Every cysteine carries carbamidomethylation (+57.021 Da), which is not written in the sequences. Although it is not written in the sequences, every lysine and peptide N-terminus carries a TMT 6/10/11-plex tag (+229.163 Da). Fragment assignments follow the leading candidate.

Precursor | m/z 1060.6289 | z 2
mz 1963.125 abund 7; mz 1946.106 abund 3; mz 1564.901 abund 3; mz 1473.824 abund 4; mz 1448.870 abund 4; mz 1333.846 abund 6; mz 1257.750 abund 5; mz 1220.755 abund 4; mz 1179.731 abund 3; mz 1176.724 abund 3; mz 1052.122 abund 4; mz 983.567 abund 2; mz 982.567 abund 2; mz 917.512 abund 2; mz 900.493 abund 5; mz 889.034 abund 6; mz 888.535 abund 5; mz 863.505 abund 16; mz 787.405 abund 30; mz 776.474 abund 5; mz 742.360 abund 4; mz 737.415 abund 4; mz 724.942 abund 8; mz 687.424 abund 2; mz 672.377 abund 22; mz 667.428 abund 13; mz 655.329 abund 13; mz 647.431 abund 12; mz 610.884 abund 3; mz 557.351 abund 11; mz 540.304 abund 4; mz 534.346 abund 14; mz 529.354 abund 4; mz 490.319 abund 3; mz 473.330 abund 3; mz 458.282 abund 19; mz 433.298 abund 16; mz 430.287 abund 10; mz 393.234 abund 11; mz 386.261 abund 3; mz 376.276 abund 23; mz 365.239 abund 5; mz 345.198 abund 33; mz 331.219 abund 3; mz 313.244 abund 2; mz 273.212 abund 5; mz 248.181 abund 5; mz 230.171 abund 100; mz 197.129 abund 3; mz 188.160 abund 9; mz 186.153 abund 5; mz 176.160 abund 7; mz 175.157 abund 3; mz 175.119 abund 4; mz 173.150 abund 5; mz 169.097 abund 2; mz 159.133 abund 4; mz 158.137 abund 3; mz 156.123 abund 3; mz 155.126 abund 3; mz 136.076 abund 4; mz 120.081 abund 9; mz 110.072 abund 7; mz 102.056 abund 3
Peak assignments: y1 +K (376.276); y2 +G (433.298); y3 +T (534.346); y4 +L (647.431); y5 +E (776.474); y6 +S (863.505); y7 +K (1220.755); y7^2+ (610.884); y8 +L (1333.846); y8^2+ (667.428); y9 +D (1448.870); y9^2+ (724.942); y12^2+ +LVD (888.535); b1 +D (345.198); b2 +L (458.282); b3 +V (557.351); b4 +D (672.377); b5 +D (787.405); b6 +L (900.493); b7 +K (1257.750); b9 +SE (1473.824); b9^2+ (737.415); a2 (430.287); a3 (529.354); parent-NH3^2+ (1052.122); int. LKSE (687.424); imm. E (102.056); intact tag (230.171); y12^2+ isotope (889.034)
Candidate sequences:
  DLVDDLKSELTGK | secure, 99%
Chemical formula: C85[13C]12H165N18[15N]3O30
Mass error: +4.1 ppm
Intensity explained: 71%
Bond coverage: 12 of 12
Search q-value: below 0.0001
Protein: Annexin A5 (Anxa5, P48036)
Position in protein: 62-74
Observed mass: 2119.243 Da

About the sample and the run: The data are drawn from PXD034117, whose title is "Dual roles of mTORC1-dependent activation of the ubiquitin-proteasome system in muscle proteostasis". The specimen is from Mus musculus. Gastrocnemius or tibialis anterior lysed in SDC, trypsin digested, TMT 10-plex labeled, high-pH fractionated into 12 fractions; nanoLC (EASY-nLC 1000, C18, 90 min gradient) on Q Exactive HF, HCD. Experimental condition: material: skeletal muscle. Proteins were proteolysed with trypsin. Source instrument: Q Exactive HF.